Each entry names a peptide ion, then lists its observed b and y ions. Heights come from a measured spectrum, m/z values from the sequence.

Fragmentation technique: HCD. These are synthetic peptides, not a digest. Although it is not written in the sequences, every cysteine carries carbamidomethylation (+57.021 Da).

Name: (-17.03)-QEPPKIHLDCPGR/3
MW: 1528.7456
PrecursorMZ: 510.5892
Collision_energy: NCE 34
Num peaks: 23
175.119 6 y(1)
232.140 1 y(2)
241.082 14 b(2)
245.116 2 y(4)++
329.193 21 y(3)
338.135 6 b(3)
359.171 2 y(6)++
407.216 7 b(7)++
427.701 23 y(7)++
484.243 13 y(8)++
489.224 48 y(4)
521.272 5 b(9)++
548.290 17 y(9)++
596.816 100 y(10)++
604.251 44 y(5)
645.343 56 y(11)++
676.366 6 b(6)
717.335 29 y(6)
813.425 10 b(7)
854.394 26 y(7)
967.478 12 y(8)
1095.573 3 y(9)
1192.625 2 y(10)

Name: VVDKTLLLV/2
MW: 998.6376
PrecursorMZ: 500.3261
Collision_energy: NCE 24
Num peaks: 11
118.086 36 y(1)
199.144 28 b(2)
231.170 33 y(2)
385.245 9 b(7)++
441.787 14 b(8)++
442.266 4 b(4)
656.398 11 b(6)
769.482 100 b(7)
801.508 67 y(7)
882.566 52 b(8)
900.576 11 y(8)

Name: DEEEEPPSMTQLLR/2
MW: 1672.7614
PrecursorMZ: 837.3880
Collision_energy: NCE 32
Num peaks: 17
175.119 4 y(1)
245.077 19 b(2)
288.203 1 y(2)
374.119 12 b(3)
401.287 2 y(3)
473.263 10 y(8)++
503.162 7 b(4)
521.789 57 y(9)++
529.346 2 y(4)
630.393 5 y(5)
632.205 1 b(5)
761.434 3 y(6)
848.466 6 y(7)
945.519 21 y(8)
1042.571 100 y(9)
1171.614 11 y(10)
1300.657 5 y(11)

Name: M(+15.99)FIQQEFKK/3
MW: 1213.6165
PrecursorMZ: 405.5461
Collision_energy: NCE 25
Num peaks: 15
147.113 26 y(1)
211.642 21 y(3)++
275.208 16 y(2)
295.111 22 b(2)
340.192 10 y(5)++
404.222 45 y(6)++
408.195 30 b(3)
422.276 59 y(3)
460.764 100 y(7)++
534.298 47 y(8)++
536.254 8 b(4)
551.319 41 y(4)
664.312 2 b(5)
679.377 29 y(5)
807.436 20 y(6)

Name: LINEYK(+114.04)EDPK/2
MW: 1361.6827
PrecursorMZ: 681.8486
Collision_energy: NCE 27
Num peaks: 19
147.113 4 y(1)
227.175 25 b(2)
244.166 100 y(2)
341.218 11 b(3)
359.193 6 y(3)
447.222 1 y(6)++
470.261 7 b(4)
488.235 10 y(4)
511.743 3 y(7)++
568.765 29 y(8)++
625.307 13 y(9)++
633.324 3 b(5)
730.373 16 y(5)
875.462 6 b(6)
1004.505 5 b(7)
1022.479 20 y(7)
1119.532 36 b(8)
1136.522 81 y(8)
1249.606 4 y(9)

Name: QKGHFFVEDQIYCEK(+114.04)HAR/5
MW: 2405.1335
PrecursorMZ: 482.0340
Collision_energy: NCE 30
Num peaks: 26
175.119 10 y(1)
246.156 12 y(2)
313.180 2 y(4)++
359.835 5 y(7)+++
373.193 3 b(6)++
377.701 3 y(5)++
383.215 18 y(3)
422.727 5 b(7)++
451.241 3 b(4)
457.717 43 y(6)++
487.248 6 b(8)++
539.248 100 y(7)++
544.762 25 b(9)++
595.790 14 y(8)++
598.310 2 b(5)
608.791 7 b(10)++
625.353 14 y(4)
665.333 1 b(11)++
717.333 2 y(10)++
745.378 2 b(6)
754.395 24 y(5)
844.446 2 b(7)
914.426 13 y(6)
973.489 1 b(8)
1077.489 2 y(7)
1088.516 2 b(9)

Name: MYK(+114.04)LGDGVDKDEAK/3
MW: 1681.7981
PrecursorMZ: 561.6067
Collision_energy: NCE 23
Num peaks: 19
147.113 6 y(1)
218.150 23 y(2)
295.111 16 b(2)
295.661 5 y(5)++
431.219 18 y(8)++
517.243 22 y(10)++
537.249 15 b(3)
547.253 4 b(9)++
573.786 56 y(11)++
590.314 4 y(5)
650.333 6 b(4)
668.814 7 b(11)++
694.854 100 y(12)++
705.341 14 y(6)
733.335 24 b(12)++
768.854 10 b(13)++
776.386 58 y(13)++
822.381 11 b(6)
879.403 3 b(7)

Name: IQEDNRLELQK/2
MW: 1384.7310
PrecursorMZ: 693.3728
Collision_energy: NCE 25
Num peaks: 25
147.113 61 y(1)
242.150 82 b(2)
275.171 43 y(2)
371.193 15 b(3)
388.255 61 y(3)
450.767 13 y(7)++
486.219 27 b(4)
499.749 23 b(8)++
508.280 10 y(8)++
517.298 12 y(4)
556.291 19 b(9)++
572.801 30 y(9)++
620.320 36 b(10)++
630.382 11 y(5)
636.831 84 y(10)++
756.363 12 b(6)
786.483 3 y(6)
869.448 14 b(7)
900.526 37 y(7)
998.490 100 b(8)
1015.553 21 y(8)
1111.574 81 b(9)
1144.596 76 y(9)
1239.633 82 b(10)
1272.654 6 y(10)

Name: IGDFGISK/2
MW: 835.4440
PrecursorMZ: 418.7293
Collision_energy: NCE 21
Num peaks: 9
147.113 1 y(1)
171.113 13 b(2)
234.145 6 y(2)
286.140 5 b(3)
404.250 5 y(4)
490.230 2 b(5)
551.319 11 y(5)
666.346 25 y(6)
723.367 100 y(7)

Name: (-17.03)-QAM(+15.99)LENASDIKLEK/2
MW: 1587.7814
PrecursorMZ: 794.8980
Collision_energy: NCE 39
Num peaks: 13
147.113 5 y(1)
276.155 5 y(2)
330.112 100 b(3)
389.239 8 y(3)
443.196 4 b(4)
517.334 9 y(4)
572.238 1 b(5)
630.419 4 y(5)
745.445 1 y(6)
832.477 3 y(7)
903.515 2 y(8)
1017.557 3 y(9)
1146.600 2 y(10)

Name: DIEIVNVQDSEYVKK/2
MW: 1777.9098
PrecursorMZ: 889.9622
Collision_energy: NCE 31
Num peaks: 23
147.113 4 y(1)
229.118 38 b(2)
275.208 12 y(2)
358.161 100 b(3)
374.276 4 y(3)
471.245 40 b(4)
537.340 6 y(4)
570.313 9 b(5)
605.309 4 y(10)++
654.843 8 y(11)++
684.356 4 b(6)
711.385 9 y(12)++
753.414 12 y(6)
775.907 8 y(13)++
783.425 7 b(7)
832.449 2 y(14)++
868.441 11 y(7)
996.500 23 y(8)
1095.568 16 y(9)
1209.611 48 y(10)
1308.679 36 y(11)
1421.763 8 y(12)
1550.806 3 y(13)